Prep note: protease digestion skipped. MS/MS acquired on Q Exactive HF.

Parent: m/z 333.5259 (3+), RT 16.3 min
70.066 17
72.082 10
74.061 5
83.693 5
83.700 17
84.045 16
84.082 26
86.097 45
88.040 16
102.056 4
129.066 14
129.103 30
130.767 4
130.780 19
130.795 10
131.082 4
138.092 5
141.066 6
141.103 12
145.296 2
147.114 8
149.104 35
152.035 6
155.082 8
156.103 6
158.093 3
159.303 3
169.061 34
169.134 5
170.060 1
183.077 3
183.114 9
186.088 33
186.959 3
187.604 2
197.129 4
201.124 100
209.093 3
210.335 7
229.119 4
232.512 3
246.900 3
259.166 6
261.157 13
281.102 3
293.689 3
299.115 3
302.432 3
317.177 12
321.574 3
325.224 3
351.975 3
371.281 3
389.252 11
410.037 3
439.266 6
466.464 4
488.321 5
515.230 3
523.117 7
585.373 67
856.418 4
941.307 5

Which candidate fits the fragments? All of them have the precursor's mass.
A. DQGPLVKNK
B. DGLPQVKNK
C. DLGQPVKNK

Candidate C.

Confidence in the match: near certain
Fragment ions:
- 201.124: a2
- 585.373: y5
- 86.097: imm. L/I
- 186.088: int(GQ)
- 129.103: y1-H2O
- 84.082: imm. K-NH3
- 70.066: imm. P
- 84.045: imm. Q-NH3
- 88.040: a1
- 261.157: y2
- 389.252: y3
- 72.082: imm. V
- 147.114: y1
- 439.266: int(PVKN)
- 488.321: y4
- 74.061: y1^2
- 169.134: int(PV-CO)
- 197.129: int(PV)
- 131.082: y2^2
- 229.119: b2
- 325.224: int(PVK)
- 158.093: int(GQ-CO)